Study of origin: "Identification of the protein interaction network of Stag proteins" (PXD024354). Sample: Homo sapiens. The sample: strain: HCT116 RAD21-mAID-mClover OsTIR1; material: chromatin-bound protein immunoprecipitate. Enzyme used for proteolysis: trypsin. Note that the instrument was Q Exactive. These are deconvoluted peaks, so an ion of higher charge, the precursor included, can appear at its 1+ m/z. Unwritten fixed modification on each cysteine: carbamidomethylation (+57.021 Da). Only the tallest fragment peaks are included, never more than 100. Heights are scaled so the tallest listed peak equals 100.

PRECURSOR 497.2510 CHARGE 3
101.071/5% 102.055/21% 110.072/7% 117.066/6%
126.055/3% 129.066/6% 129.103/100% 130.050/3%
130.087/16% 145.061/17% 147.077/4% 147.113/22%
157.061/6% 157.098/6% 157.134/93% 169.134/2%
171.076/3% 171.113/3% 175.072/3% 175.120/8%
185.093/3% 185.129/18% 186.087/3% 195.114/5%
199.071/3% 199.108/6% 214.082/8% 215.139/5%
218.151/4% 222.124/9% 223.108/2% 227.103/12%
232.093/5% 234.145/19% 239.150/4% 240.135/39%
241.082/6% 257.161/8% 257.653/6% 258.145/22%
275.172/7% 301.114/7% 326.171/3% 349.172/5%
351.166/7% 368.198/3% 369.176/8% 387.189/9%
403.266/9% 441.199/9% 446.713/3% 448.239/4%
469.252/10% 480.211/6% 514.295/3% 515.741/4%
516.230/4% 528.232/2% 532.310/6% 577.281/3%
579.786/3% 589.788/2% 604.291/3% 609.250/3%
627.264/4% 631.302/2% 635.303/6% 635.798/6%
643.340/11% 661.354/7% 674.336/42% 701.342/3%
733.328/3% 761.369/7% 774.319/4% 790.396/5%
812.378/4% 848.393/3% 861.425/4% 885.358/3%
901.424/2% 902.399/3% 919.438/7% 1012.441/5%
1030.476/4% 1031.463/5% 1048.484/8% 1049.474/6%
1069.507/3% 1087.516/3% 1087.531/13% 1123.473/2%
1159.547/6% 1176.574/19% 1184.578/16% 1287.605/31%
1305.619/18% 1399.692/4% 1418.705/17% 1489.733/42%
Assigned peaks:
147.113  y1 +K
275.172  y2 +Q
403.266  y3 +K
532.310  y4 +E
661.354  y5 +E
790.396  y6 +E
919.438  y7 +E
1048.484  y8 +E
1176.574  y9 +K
1305.619  y10 +E
1418.705  y11 +L
185.129  b2 +AL
129.103  y1-H2O
130.087  y1-NH3
257.161  y2-H2O
258.145  y2-NH3
514.295  y4-H2O
257.653  y4-H2O(2+)
643.340  y5-H2O
387.189  y6-NH3(2+)
901.424  y7-H2O
1030.476  y8-H2O
1031.463  y8-NH3
515.741  y8-H2O(2+)
516.230  y8-NH3(2+)
1159.547  y9-NH3
579.786  y9-H2O(2+)
1287.605  y10-H2O
701.342  y11-NH3(2+)
157.134  a2
1489.733  parent
101.071  immonium Q
102.055  immonium E
First choice: ALEKEEEEEKQK
Confidence: 0.99
Runners-up: n/a
PTMs: none
Formula: C62H104N16O26
Theoretical neutral mass: 1488.7308 Da
Error: +0.3 ppm
Organism: Homo sapiens